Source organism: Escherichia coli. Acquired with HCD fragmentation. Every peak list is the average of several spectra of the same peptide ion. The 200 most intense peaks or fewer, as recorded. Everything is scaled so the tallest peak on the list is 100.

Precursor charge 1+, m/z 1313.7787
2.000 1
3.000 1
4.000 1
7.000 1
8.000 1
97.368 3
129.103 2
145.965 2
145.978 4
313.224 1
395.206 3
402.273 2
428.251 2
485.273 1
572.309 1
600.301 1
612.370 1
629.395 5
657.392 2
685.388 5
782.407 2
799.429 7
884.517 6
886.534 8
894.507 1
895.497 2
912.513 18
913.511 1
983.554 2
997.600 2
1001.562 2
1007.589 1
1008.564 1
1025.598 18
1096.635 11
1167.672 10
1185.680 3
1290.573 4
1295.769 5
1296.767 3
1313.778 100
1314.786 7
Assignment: KLADSGLNIIAAK, probability 99%
Cleavages seen: 10 of 12; Organism: Escherichia coli; Order not fixed by the main ion series: L2-A3, S5-G6
Peak assignments: y1-H2O at 129.103; b3 at 313.224; y4 at 402.273; b4 at 428.251; b6 at 572.309; y6-NH3 at 612.370; y6 at 629.395; a7 at 657.392; b7 at 685.388; b8-NH3 at 782.407; b8 at 799.429; a9 at 884.517; y9 at 886.534; b9-H2O at 894.507; b9-NH3 at 895.497; b9 at 912.513; b9 M+1 at 913.511; y10-H2O at 983.554; a10 at 997.600; y10 at 1001.562; b10-H2O at 1007.589; b10-NH3 at 1008.564; b10 at 1025.598; b11 at 1096.635; b12 at 1167.672; y12 at 1185.680; prec-H2O at 1295.769; prec-H2O M+1 at 1296.767; prec at 1313.778; prec M+1 at 1314.786